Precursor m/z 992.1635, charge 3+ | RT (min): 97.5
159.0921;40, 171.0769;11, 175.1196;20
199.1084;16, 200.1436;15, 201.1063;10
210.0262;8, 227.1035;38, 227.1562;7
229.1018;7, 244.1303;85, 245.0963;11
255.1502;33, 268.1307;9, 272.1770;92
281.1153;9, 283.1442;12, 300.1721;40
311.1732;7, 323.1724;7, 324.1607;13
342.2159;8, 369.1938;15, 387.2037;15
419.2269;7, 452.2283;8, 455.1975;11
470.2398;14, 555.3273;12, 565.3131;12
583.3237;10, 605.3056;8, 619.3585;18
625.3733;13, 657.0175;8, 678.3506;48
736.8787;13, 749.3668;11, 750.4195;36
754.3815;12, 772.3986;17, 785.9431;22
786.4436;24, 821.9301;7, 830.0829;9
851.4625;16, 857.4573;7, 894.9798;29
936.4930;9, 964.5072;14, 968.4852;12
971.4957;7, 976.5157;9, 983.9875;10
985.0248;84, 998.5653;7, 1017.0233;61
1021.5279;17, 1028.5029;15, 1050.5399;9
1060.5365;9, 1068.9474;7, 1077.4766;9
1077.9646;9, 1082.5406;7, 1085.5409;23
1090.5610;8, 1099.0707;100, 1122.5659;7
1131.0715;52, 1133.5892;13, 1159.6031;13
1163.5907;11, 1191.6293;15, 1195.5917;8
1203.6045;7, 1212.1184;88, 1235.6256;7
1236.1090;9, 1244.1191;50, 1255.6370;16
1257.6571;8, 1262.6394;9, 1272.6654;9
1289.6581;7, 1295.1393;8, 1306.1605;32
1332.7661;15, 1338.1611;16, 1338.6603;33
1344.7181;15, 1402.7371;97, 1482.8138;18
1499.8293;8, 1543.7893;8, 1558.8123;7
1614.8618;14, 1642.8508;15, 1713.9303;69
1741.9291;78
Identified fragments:
mz,ion
159.0921,imm(W)
175.1196,y1
272.1770,a2
300.1721,b2
369.1938,b3-H2O
387.2037,b3
455.1975,internal PEPM
470.2398,b4-H2O
619.3585,y5
750.4195,y13^2
785.9431,y14^2
786.4436,y14^2 iso1
851.4625,y15^2
894.9798,y16^2
985.0248,y18-CH4SO^2
1017.0233,y18^2
1050.5399,y19-CH4SO^2
1082.5406,y19^2
1099.0707,y20-CH4SO^2
1122.5659,y20-NH3^2
1131.0715,y20^2
1163.5907,y21-CH4SO^2
1195.5917,y21^2
1212.1184,y22-CH4SO^2
1244.1191,y22^2
1272.6654,y11-NH3
1306.1605,y24-CH4SO^2
1338.1611,y24^2
1338.6603,y24^2 iso1
1482.8138,y13-NH3
1499.8293,y13
Potential peptides:
1. WLSTPEPMPM[+15.9949]SMAPITGENIRPFISR [70%]
2. WLSTPEPMP[+15.9949]MSMAPITGENIRPFISR [30%]
These differ only in where the modification sits.
Taxon: Homo sapiens

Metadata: The sample was obtained from Homo sapiens. Recorded for this sample: material: decellularized lung tissue. The digestion used trypsin. Acquired on Orbitrap Fusion Lumos with HCD.